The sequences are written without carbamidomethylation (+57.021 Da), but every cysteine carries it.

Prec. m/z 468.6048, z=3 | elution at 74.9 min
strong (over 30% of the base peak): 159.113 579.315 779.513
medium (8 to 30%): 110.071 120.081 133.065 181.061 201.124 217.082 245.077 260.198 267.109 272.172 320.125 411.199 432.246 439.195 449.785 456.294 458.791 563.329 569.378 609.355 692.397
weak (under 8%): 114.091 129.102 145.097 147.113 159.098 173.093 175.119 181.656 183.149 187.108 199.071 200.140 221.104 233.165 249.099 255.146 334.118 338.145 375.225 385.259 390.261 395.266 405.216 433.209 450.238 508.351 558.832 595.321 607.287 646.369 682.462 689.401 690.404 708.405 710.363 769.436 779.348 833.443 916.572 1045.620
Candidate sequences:
- SVTAEHPLLAIPR: 99%
Modifications: none
Chemical formula: C63H106N18O18
Bonds covered: 11 of 12
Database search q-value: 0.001
Protein: Iron-sulfur cluster assembly SufBD family protein Rv1461 (Rv1461, P9WFP7)
Protein positions: 314-326
Protein's organism: Mycobacterium tuberculosis
Neutral mass: 1402.793 Da
Cleavage: one end was not made by the enzyme
Residues the ladder does not order: S1-V2
Peaks accounted for: {"175.119": "y(1)+", "272.172": "y(2)+", "385.259": "y(3)+", "456.294": "y(4)+", "569.378": "y(5)+", "682.462": "y(6)+", "779.513": "y(7)+", "390.261": "y(7)++", "916.572": "y(8)+", "458.791": "y(8)++", "1045.620": "y(9)+", "558.832": "y(10)++", "609.355": "y(11)++", "187.108": "b(2)+", "255.146": "y(2)-NH3+", "607.287": "b(6)-H2O+", "159.113": "a(2)+", "145.097": "int. TA-CO", "173.093": "int. TA", "201.124": "int. VT", "249.099": "int. EH-H2O", "267.109": "int. EH", "338.145": "int. AEH", "395.266": "int. PLLA", "439.195": "int. TAEH", "508.351": "int. PLLAI", "110.071": "immonium H"}

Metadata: The sample material stems from Mycobacterium tuberculosis H37Rv. Digestion protease: trypsin. The mass spectrometer was Orbitrap Eclipse.